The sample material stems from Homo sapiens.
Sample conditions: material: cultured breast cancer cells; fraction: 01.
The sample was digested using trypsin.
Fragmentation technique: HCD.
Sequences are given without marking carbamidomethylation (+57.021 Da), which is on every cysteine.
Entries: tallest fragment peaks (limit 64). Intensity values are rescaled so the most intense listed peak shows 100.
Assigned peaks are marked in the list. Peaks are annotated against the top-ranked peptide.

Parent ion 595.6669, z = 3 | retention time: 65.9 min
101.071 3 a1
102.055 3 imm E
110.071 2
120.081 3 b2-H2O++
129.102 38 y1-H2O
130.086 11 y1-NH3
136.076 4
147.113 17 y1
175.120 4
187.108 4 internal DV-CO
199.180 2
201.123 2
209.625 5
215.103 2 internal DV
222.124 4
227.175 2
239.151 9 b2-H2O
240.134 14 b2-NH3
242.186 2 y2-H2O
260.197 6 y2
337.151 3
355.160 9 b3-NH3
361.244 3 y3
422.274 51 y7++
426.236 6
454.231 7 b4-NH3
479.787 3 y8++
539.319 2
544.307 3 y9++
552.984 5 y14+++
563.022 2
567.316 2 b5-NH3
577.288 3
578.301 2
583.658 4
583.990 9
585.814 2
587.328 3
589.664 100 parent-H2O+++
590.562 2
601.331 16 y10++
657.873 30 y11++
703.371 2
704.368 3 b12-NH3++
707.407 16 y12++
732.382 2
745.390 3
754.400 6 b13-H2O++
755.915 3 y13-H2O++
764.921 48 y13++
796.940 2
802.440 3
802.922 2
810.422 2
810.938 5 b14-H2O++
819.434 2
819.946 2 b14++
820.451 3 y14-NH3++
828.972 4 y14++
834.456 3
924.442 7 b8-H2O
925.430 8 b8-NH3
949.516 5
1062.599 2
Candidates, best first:
* QKDVLNEDVRNLTLK: 99%
Modifications: none
Calculated monoisotopic mass: 1783.9792 Da
Intensity explained: 83%
From protein: Rho-associated protein kinase 2 (ROCK2, O75116)
Protein positions: 781-795
Species: Homo sapiens
Order taken from the database: V9-L12